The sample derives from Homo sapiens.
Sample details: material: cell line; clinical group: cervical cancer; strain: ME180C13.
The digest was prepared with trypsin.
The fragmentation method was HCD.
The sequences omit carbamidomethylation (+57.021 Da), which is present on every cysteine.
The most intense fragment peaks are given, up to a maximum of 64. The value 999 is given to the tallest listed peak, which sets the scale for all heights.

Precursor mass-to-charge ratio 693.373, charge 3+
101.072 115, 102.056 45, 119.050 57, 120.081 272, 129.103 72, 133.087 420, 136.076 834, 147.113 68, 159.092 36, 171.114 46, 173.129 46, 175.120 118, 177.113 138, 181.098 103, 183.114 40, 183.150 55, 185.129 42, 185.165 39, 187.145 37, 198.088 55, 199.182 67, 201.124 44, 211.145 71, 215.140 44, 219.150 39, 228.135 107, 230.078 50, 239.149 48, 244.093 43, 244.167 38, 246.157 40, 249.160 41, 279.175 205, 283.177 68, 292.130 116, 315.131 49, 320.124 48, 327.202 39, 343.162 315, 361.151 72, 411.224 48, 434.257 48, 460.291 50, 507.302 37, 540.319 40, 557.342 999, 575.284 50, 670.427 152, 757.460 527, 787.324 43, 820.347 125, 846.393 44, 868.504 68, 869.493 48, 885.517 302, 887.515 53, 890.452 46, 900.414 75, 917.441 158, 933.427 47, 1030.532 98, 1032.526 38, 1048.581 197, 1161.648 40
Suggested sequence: LNDLFGDAALYQSLPTLAR (almost certain, 99%)
PTMs: none | Chemical formula: C94H148N24O29 | Theoretical neutral mass: 2077.0844 Da | Share of listed intensity explained: 72% | Protein match: Huntingtin (HTT, P42858) | Order taken from the database: L1-N2, L4-A9, T16-L17
Explained peaks: y1 at 175.120, y2 at 246.157, y4 at 460.291, y5 at 557.342, y5 2+ at 279.175, y6 at 670.427, y7 at 757.460, y8 at 885.517, y9 at 1048.581, b2 at 228.135, b3 at 343.162, b9 at 917.441, b10 at 1030.532, y5-NH3 at 540.319, y6-NH3 2+ at 327.202, y8-H2O 2+ at 434.257, b9-NH3 at 900.414, internal-SL-CO at 173.129, internal-SL-H2O at 183.114, internal-LP-CO at 183.150, internal-AL at 185.129, internal-TL-CO at 187.145, internal-SL at 201.124, internal-LP at 211.145, internal-TL at 215.140, internal-ND at 230.078, internal-GDA at 244.093, internal-YQ at 292.130, internal-GDAA at 315.131, internal-FGD at 320.124, Q immonium at 101.072, F immonium at 120.081, Y immonium at 136.076